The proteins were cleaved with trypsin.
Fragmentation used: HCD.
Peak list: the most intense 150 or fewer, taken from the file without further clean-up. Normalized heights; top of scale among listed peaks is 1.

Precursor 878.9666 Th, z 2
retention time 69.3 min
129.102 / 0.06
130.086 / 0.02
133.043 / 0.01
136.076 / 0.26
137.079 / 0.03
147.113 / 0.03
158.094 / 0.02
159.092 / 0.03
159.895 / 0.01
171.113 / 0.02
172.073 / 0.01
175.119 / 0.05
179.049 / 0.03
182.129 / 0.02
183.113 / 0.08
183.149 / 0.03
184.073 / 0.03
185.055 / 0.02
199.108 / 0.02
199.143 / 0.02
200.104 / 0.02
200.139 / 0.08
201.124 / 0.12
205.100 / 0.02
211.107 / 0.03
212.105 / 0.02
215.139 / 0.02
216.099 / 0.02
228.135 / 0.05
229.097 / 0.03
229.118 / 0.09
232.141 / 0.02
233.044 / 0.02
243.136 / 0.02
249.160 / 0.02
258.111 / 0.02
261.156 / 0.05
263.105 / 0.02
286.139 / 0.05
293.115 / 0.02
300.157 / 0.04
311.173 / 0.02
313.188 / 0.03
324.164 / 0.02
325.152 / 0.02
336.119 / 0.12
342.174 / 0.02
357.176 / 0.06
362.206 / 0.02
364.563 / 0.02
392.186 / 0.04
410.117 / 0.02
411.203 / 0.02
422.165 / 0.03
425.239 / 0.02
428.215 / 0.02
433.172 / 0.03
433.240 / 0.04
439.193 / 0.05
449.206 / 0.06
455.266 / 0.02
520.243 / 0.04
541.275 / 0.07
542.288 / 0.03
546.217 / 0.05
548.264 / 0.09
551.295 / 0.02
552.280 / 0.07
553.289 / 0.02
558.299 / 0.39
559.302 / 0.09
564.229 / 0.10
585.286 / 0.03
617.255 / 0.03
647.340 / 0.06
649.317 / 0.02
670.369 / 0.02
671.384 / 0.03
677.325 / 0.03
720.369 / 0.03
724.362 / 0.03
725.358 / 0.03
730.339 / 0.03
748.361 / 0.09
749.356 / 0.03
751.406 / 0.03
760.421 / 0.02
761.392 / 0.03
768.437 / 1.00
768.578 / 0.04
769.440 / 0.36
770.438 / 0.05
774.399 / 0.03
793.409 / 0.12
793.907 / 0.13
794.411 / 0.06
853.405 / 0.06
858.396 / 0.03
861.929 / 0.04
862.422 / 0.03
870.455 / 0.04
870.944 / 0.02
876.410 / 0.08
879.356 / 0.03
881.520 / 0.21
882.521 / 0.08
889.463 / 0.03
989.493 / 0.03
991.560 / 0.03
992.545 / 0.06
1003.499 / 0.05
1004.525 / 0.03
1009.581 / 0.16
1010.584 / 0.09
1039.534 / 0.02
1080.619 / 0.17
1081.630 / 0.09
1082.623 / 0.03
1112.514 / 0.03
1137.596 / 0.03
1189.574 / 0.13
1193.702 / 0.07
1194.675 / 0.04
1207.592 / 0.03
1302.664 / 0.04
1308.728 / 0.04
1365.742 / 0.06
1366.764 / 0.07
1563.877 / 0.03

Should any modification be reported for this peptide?
No, none to report.

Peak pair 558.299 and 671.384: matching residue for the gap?
The distance between the peaks is 113.085, which fits the residue mass of leucine or isoleucine (L/I), 113.084.

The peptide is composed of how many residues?
The peptide is 16 residues long.

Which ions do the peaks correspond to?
[(175.12, "y1"), (232.14, "y2"), (558.30, "y5"), (671.38, "y6"), (768.44, "y7"), (881.52, "y8"), (1009.58, "y9"), (1080.62, "y10"), (1193.70, "y11"), (1308.73, "y12"), (1365.74, "y13"), (229.12, "b2"), (392.19, "b3"), (449.21, "b4"), (564.23, "b5"), (876.41, "b8"), (989.49, "b9"), (158.09, "y1-NH3"), (541.28, "y5-NH3"), (751.41, "y7-NH3"), (991.56, "y9-H2O"), (992.55, "y9-NH3"), (211.11, "b2-H2O"), (546.22, "b5-H2O"), (730.34, "b7-H2O"), (858.40, "b8-H2O"), (201.12, "a2"), (870.46, "precursor-NH3++"), (171.11, "internal PT-CO"), (199.11, "internal PT"), (200.10, "internal AQ"), (286.14, "internal GDL"), (300.16, "internal DLA"), (313.19, "internal LAQ"), (336.12, "internal YGD"), (357.18, "internal GDLA"), (428.22, "internal DLAQ"), (136.08, "immonium Y"), (137.08, "immonium Y isotope"), (559.30, "y5 isotope"), (769.44, "y7 isotope"), (770.44, "y7 2nd isotope"), (882.52, "y8 isotope"), (1010.58, "y9 isotope"), (1081.63, "y10 isotope")]

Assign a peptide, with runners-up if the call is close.
#1 DLYGDLAQIPIPTQGR - 99%

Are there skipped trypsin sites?
Missed sites: 0.

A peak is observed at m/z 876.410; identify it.
Peak m/z 876.410 -> b8: the first 8 residues (DLYGDLAQ), charge 1+.

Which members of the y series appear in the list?
y1, y2, y5, y6, y7, y8, y9, y10, y11, y12 and y13.

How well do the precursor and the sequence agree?
Theoretical m/z = 878.9651, thus error = +1.8 ppm.